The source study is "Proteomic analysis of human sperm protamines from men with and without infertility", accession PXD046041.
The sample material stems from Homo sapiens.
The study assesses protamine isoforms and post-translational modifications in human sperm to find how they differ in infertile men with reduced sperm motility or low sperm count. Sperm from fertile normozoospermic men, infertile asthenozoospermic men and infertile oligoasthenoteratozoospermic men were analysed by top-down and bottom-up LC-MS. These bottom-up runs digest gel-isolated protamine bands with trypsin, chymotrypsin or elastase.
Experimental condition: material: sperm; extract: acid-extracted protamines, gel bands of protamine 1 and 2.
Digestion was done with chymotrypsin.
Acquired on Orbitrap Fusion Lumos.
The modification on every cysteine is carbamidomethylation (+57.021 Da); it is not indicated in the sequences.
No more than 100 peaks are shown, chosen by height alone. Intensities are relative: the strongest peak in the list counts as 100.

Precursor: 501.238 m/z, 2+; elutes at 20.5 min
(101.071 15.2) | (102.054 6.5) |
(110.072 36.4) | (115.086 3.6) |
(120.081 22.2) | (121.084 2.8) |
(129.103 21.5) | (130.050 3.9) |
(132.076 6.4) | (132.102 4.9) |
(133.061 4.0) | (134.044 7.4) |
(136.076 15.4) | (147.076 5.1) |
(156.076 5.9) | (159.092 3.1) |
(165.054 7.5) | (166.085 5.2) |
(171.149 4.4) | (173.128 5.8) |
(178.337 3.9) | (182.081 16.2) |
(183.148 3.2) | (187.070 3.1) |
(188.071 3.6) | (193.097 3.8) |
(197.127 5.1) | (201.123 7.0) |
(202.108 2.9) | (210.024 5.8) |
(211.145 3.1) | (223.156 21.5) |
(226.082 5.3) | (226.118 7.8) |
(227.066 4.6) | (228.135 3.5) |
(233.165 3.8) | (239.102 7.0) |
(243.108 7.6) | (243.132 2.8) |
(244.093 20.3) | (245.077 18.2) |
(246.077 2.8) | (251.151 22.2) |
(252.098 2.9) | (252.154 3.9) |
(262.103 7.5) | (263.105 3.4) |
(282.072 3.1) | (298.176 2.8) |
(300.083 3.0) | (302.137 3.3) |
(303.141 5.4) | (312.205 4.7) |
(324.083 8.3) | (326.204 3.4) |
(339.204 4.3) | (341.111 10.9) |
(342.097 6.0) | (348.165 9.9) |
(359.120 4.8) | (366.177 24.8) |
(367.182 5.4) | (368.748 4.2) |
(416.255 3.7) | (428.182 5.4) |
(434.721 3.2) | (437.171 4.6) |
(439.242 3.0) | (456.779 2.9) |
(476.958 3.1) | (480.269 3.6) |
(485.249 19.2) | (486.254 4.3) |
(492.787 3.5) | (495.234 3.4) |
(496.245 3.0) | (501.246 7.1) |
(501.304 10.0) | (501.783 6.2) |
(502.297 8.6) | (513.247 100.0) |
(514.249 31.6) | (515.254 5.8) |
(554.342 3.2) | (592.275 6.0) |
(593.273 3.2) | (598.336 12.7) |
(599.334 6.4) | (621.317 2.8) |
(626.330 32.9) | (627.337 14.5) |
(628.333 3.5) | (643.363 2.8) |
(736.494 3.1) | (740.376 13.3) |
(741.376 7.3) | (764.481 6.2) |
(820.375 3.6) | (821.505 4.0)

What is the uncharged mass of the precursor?
The neutral mass is 1000.461 Da, from (m/z − 1.00728) × 2.

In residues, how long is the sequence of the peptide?
The peptide is 8 residues long.

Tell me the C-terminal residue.
Aspartate, i.e. D.

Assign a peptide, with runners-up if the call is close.
HIDFLNQD (confidence 99%)

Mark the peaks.
134.044 = y1, 262.103 = y2, 251.151 = b2, 366.177 = b3, 513.247 = b4, 626.330 = b5, 740.376 = b6, 434.721 = b7++, 244.093 = y2-H2O, 245.077 = y2-NH3, 359.120 = y3-NH3, 348.165 = b3-H2O, 495.234 = b4-H2O, 223.156 = a2, 485.249 = a4, 598.336 = a5, 228.135 = internal LN, 243.108 = internal NQ, 263.105 = internal DF, 101.071 = imm Q, 110.072 = imm H, 120.081 = imm F, 121.084 = imm F 13C, 252.154 = b2 13C, 367.182 = b3 13C, 486.254 = a4 13C, 514.249 = b4 13C, 515.254 = b4 13C2, 599.334 = a5 13C, 627.337 = b5 13C, 741.376 = b6 13C